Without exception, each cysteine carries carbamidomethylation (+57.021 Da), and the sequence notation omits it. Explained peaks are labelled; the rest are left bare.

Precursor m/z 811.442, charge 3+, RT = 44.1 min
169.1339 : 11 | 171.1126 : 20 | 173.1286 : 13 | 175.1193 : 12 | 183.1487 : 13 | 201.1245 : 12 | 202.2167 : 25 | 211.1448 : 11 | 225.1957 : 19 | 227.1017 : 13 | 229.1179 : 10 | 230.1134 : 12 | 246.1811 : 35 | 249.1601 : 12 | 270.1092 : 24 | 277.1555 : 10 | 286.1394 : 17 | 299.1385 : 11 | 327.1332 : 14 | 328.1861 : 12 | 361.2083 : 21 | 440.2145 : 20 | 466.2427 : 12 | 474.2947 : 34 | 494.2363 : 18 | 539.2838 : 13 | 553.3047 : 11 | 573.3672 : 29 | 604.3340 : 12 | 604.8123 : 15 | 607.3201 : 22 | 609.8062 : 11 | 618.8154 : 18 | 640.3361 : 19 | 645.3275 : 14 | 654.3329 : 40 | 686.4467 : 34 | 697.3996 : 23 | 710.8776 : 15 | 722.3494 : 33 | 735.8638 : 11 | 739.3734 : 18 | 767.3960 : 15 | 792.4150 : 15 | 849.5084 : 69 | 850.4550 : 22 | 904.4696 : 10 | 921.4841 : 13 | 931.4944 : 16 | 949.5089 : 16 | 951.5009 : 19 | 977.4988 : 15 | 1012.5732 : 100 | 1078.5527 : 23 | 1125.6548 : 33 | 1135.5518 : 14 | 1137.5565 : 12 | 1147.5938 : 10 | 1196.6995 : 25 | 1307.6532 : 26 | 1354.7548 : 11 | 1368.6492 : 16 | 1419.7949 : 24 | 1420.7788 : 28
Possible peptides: no peptide assigned
Precursor neutral mass: 2431.304 Da

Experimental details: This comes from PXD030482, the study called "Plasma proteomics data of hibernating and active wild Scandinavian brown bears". Organism(s): Ursus arctos arctos. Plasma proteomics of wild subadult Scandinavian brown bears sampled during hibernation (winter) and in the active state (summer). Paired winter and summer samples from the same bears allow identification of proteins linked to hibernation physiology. The sample: material: blood plasma (EDTA); extract: 50K MWCO filter permeate. Proteolysis: trypsin. Fragmentation by HCD; spectra measured on Q Exactive HF.